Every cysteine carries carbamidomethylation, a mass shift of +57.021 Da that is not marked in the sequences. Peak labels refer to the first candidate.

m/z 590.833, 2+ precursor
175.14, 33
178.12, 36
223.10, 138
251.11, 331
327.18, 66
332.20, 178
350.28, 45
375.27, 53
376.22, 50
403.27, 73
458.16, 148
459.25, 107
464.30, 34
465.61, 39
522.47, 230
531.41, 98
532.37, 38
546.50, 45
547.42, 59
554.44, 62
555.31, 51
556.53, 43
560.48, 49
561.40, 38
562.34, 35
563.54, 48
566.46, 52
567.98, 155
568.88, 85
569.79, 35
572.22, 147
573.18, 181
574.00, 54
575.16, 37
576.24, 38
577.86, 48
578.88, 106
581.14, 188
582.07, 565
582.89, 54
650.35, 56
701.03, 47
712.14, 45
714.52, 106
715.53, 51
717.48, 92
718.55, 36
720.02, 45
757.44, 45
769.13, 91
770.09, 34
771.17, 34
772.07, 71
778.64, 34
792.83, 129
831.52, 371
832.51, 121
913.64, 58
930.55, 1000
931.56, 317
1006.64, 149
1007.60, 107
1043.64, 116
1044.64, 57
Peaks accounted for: 175.14 -> y1 | 223.10 -> a2 | 251.11 -> b2 | 332.20 -> b3-H2O | 350.28 -> b3 | 403.27 -> y3 | 464.30 -> b4 | 522.47 -> y8++ | 531.41 -> y4 | 532.37 -> y4 M+1 | 582.07 -> precursor-H2O++ | 650.35 -> b5 | 717.48 -> y5 | 718.55 -> y5 M+1 | 778.64 -> b6 | 831.52 -> y6 | 832.51 -> y6 M+1 | 913.64 -> y7-NH3 | 930.55 -> y7 | 931.56 -> y7 M+1 | 1006.64 -> b8 | 1007.60 -> b8 M+1 | 1043.64 -> y8 | 1044.64 -> y8 M+1
Assignment: HLVNWKLDR
Conf.: confident
PTMs: none | Molecular formula: C54H85N17O13 | Monoisotopic mass: 1179.6513 Da | Intensity explained: 60% | Cleavages seen: 7 of 8 | From protein: Transcription antitermination protein NusB (nusB, P54520) | Residues: 62-70 | Stretches of unproven order: L7-D8

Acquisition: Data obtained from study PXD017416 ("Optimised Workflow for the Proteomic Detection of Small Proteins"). Taxon: Bacillus subtilis subsp. subtilis str. 168. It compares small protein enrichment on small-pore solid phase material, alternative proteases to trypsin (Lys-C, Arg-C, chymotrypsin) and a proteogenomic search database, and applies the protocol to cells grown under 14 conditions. Experimental condition: strain: 168 trp+; material: cells (intracellular proteins); extract: Arg-C digest; method: LTQ Orbitrap Elite, CID. The proteins underwent trypsin digestion. Precursors were fragmented using CID. Expect fragment mass errors of up to 0.5 m/z.